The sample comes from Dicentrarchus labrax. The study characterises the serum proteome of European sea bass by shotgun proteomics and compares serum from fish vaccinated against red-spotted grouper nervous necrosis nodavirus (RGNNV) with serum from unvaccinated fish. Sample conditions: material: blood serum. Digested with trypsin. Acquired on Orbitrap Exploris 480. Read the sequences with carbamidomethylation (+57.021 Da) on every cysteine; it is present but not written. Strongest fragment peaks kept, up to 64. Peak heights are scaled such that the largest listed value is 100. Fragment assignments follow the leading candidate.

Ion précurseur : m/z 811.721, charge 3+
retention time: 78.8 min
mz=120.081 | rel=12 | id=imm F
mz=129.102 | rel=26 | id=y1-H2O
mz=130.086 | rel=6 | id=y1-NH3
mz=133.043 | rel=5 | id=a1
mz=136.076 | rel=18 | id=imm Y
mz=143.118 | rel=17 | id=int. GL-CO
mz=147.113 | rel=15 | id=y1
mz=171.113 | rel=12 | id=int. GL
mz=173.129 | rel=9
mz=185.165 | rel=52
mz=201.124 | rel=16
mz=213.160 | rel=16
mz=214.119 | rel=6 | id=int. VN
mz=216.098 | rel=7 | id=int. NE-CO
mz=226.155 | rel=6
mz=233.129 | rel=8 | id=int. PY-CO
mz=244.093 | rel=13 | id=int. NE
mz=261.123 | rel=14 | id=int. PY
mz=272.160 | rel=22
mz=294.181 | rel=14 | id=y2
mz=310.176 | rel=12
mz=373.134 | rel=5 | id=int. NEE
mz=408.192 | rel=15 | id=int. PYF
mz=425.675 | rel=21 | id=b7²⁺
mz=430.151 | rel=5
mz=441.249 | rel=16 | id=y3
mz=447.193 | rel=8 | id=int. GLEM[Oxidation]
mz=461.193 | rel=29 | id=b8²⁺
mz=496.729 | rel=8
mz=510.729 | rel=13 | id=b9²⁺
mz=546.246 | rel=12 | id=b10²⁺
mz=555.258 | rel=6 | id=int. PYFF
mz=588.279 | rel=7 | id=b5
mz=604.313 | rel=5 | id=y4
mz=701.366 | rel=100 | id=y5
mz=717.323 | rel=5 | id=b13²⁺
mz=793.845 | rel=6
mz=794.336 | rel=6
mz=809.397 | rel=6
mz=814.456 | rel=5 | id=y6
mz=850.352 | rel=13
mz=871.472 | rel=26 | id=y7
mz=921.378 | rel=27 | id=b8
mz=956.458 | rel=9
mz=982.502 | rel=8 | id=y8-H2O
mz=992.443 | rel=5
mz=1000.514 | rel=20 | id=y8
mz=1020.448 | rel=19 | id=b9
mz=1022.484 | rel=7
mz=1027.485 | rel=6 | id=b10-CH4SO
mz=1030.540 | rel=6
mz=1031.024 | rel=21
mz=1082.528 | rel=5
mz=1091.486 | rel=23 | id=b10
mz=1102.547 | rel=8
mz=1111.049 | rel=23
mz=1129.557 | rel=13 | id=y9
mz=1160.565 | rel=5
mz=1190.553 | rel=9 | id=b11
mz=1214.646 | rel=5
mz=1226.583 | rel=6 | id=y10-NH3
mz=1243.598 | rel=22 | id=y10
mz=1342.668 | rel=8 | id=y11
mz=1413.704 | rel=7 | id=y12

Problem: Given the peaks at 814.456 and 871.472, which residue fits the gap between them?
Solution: The residue mass of glycine (G) is 57.021, which matches the gap of 57.016.

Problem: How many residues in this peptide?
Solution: Length: 21 residues.

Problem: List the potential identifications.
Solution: CKGLEM[Oxidation]DAVAVNEEGIPYFFK, probability 0.99

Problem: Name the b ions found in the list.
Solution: b5, b7, b8, b9, b10, b11 and b13.

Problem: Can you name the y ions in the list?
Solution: y1, y2, y3, y4, y5, y6, y7, y8, y9, y10, y11 and y12.